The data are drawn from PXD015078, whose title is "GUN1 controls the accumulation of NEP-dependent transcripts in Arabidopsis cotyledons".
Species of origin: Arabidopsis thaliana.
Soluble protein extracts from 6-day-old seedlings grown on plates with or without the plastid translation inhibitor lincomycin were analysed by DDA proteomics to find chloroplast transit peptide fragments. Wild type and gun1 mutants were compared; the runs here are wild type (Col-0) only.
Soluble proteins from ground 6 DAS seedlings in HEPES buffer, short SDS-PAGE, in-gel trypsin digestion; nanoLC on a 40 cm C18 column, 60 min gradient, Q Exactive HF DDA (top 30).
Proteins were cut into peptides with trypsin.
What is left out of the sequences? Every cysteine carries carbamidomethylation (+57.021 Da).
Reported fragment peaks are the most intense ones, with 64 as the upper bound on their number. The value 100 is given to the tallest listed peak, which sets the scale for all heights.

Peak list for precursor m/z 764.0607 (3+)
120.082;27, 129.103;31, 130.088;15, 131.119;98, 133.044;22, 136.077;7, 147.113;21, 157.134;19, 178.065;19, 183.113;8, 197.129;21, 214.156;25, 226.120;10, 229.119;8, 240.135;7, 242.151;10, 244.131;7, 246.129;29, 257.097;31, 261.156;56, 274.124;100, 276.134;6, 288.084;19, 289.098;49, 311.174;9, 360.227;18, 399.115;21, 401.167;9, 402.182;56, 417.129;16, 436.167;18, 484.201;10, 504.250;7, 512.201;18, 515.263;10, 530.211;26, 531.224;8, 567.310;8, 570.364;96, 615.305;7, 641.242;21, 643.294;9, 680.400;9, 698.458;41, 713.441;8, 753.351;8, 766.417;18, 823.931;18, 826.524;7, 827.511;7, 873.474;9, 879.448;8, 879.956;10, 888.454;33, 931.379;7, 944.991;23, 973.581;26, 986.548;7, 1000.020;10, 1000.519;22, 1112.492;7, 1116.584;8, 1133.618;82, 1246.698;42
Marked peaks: y1 +K at 147.113, y2 +N at 261.156, y3 +V at 360.227, y5 +PL at 570.364, y6 +K at 698.458, y7 +Q at 826.524, y8 +F at 973.581, y9 +C at 1133.618, y9++ at 567.310, y10 +I at 1246.698, y11++ +I at 680.400, y13++ +GD at 766.417, y14++ +D at 823.931, y15++ +E at 888.454, y16++ +I at 944.991, b2 +LC at 274.124, b3 +Q at 402.182, b4 +I at 515.263, b8 at 931.379, y1-H2O at 129.103, y1-NH3 at 130.088, y2-NH3 at 244.131, y9-NH3 at 1116.584, y15-H2O++ at 879.448, y15-NH3++ at 879.956, y17-H2O++ at 1000.020, y17-NH3++ at 1000.519, a2 at 246.129, internal-QI-CO at 214.156, internal-DI at 229.119, internal-QI at 242.151, internal-FQ at 276.134, internal-DGD at 288.084, internal-CQ at 289.098, internal-DGDI at 401.167, internal-EDGD at 417.129, internal-CFQ at 436.167, internal-CQIE at 531.224, F immonium at 120.082, C(cam) immonium at 133.044
Putative peptide: LCQIEDGDIICFQKPLVNK
Match confidence: almost certain
Mods: only the fixed ones; Elemental formula: C100H164N26O31S2; Precursor error: +4.6 ppm; Bond coverage: 15 of 18; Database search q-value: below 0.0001; Measured neutral mass: 2289.160 Da; Order not shown by the fragments: L1-C2, G7-D8, P15-L16